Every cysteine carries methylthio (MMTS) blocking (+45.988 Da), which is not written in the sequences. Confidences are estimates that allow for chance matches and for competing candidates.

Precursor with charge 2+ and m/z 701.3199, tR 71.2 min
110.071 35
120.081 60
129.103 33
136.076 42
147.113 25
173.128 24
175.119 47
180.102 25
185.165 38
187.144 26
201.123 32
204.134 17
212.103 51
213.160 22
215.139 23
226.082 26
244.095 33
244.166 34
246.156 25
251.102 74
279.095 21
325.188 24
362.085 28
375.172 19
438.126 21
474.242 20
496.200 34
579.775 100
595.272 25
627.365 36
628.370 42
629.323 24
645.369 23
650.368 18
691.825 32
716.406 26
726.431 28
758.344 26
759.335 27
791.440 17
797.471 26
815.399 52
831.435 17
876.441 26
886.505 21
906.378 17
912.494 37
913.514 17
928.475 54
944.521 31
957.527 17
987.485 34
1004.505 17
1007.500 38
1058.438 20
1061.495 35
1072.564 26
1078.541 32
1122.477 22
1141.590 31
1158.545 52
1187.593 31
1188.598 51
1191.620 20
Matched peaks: y1 147.113, y2 244.166, y5 627.365, y6 726.431, y7 797.471, y8 912.494, y9 1061.495, y10 1158.545, y10^2 579.775, b2 244.095, y1-18 129.103, b2-18 226.082, int(PCD) 362.085, imm H 110.071, imm F 120.081
Proposed peptide: ENPCDAVVFHPK (prob. 99%)
Mods: only the fixed ones | Chemical formula: C61H92N16O18S2 | Calculated monoisotopic mass: 1400.6217 Da | Mass error: +2.5 ppm | Bond coverage: 8 of 11 | Protein match: Porphobilinogen deaminase (Hmbs, P19356) | Residues: 117-128

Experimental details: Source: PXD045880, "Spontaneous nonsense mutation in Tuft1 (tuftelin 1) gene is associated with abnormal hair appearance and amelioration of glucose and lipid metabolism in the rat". Derived from Rattus norvegicus. Conditions of this sample: strain: BXH6 recombinant inbred; material: liver; genotype: wild type. The peptides come from proteins digested with trypsin. Acquisition details: instrument Orbitrap Exploris 480, fragmentation HCD.